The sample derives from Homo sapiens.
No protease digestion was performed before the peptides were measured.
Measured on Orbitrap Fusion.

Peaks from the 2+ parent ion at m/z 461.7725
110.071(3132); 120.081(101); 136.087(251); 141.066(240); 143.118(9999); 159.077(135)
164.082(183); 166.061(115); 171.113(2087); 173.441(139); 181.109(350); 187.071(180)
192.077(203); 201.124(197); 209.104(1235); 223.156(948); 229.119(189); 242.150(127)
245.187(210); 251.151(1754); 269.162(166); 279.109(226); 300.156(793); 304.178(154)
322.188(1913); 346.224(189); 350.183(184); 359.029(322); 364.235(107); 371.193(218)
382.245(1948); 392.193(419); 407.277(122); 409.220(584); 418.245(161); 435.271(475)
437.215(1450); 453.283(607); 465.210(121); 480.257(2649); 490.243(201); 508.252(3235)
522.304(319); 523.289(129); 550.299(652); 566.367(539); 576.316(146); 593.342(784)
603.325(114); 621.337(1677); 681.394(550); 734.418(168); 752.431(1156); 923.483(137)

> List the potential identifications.
GIADLAHLL (0.99)

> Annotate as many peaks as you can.
245.187 is y(2); 382.245 is y(3); 453.283 is y(4); 566.367 is y(5); 681.394 is y(6); 752.431 is y(7); 171.113 is b(2); 242.150 is b(3); 364.235 is y(3)-H2O; 435.271 is y(4)-H2O; 734.418 is y(7)-H2O; 523.289 is b(6)-H2O; 143.118 is a(2); 159.077 is internal AD-CO; 181.109 is internal AH-CO; 187.071 is internal AD; 201.124 is internal DL-CO; 209.104 is internal AH; 223.156 is internal HL-CO; 229.119 is internal DL; 251.151 is internal HL; 300.156 is internal IAD; 322.188 is internal LAH; 371.193 is internal ADLA; 437.215 is internal DLAH; 110.071 is H immonium

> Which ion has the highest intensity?
The ion observed at m/z 143.118 is a(2). It represents the first 2 residues (GI), charge 1+, minus CO.